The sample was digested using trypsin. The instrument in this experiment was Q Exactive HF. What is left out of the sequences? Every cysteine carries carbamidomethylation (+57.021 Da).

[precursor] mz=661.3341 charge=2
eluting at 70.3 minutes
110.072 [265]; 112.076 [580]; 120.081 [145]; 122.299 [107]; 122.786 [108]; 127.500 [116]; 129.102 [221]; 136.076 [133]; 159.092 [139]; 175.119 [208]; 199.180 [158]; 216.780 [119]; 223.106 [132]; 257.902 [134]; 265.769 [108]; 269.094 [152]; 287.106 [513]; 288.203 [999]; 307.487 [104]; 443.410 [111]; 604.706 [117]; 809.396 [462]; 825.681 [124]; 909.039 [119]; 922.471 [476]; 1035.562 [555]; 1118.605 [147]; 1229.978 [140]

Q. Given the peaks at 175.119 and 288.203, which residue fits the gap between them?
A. The gap amounts to 113.084; the matching residue is leucine or isoleucine (L/I) at residue mass 113.084.

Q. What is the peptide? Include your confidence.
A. [+42.0106]-PM[+15.9949]ILGYWDIR
Estimated confidence: 99%

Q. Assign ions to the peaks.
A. y2+ = 288.203, a1+ = 112.076, y8+ = 1035.562, b2+ = 287.106, y7+ = 922.471, y6+ = 809.396, y1+ = 175.119, b2-H2O+ = 269.094, y9-CH4SO+ = 1118.605, imm(W) = 159.092, imm(Y) = 136.076, b2-CH4SO+ = 223.106

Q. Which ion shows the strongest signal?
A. At m/z 288.203 the ion is y2+, which denotes the last 2 residues (IR), charge 1+.

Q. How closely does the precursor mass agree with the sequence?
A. The calculated m/z is 661.3341, so the error is 0.0 ppm.